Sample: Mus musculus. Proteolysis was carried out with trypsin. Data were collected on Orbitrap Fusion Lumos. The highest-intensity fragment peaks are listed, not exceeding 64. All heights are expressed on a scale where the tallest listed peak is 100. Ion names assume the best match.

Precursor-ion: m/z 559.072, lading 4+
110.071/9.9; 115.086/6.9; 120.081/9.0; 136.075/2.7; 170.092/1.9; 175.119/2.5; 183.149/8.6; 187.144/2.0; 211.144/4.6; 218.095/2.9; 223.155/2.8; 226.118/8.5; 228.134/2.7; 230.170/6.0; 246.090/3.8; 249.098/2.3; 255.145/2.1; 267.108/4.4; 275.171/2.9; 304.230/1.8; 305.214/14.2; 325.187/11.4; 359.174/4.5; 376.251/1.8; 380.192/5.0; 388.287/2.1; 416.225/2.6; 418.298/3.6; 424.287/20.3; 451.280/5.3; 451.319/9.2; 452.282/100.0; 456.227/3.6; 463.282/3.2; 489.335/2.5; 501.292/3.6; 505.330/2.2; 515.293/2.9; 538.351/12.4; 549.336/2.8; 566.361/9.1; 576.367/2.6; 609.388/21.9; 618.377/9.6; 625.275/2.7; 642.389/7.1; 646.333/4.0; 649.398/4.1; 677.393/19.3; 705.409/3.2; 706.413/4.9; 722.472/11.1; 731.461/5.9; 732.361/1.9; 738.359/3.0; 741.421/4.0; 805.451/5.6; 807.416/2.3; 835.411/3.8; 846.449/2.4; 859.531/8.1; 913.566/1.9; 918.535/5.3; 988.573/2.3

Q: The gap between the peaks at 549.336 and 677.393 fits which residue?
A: The residue matching the gap of 128.057 is glutamine (Q), residue mass 128.059.

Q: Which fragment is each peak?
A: 110.071 immonium H, 120.081 immonium F, 183.149 int. PL-CO, 211.144 int. PL, 218.095 int. NM-CO, 226.118 int. PQ, 228.134 int. LN, 246.090 int. NM, 249.098 int. EH-H2O, 267.108 int. EH, 305.214 intact tag, 325.187 int. PLN, 359.174 int. LNM, 380.192 int. LEH, 424.287 a1, 451.319 y1, 452.282 b1, 456.227 int. PLNM, 538.351 y2, 549.336 b2, 609.388 y3, 649.398 a3, 677.393 b3, 722.472 y4, 859.531 y5, 988.573 y6

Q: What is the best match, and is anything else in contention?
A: [TMTpro]-FPQPLNMLEHLASK[TMTpro]
Match confidence: very high, 99%

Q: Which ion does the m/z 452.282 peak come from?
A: m/z 452.282 is b1: the first residue (F), charge 1+.